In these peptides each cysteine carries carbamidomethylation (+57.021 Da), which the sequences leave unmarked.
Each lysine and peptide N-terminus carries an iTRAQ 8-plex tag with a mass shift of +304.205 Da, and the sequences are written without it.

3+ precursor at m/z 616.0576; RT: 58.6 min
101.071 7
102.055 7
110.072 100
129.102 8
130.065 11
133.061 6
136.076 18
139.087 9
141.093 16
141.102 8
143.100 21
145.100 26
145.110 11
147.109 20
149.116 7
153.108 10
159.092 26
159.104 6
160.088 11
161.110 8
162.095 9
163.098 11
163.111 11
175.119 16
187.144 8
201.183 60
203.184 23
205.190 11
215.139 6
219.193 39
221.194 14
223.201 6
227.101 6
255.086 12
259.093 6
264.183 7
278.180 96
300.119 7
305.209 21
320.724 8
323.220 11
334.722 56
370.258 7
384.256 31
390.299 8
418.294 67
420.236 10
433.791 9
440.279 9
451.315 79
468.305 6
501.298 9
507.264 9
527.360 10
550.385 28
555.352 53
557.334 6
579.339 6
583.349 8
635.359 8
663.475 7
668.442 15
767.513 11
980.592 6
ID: LHIVVSETLVK
Probability: 99%
Mods: only the fixed ones; Formula: C71[13C]14H148N20[15N]2O22; Precursor error: -2.1 ppm; Measured neutral mass: 1845.151 Da
Peaks accounted for: 451.315 (y1); 550.385 (y2); 663.475 (y3); 980.592 (y6); 418.294 (b1); 555.352 (b2); 278.180 (b2++); 668.442 (b3); 334.722 (b3++); 767.513 (b4); 384.256 (b4++); 433.791 (b5++); 468.305 (b6-H2O++); 583.349 (b8-H2O++); 390.299 (a1); 527.360 (a2); 187.144 (int(TL-CO)); 215.139 (int(TL)); 102.055 (immonium E); 110.072 (immonium H)

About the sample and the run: Derived from Homo sapiens. Experimental condition: material: uterosacral ligament connective tissue. Proteins were proteolysed with trypsin. Run on Q Exactive.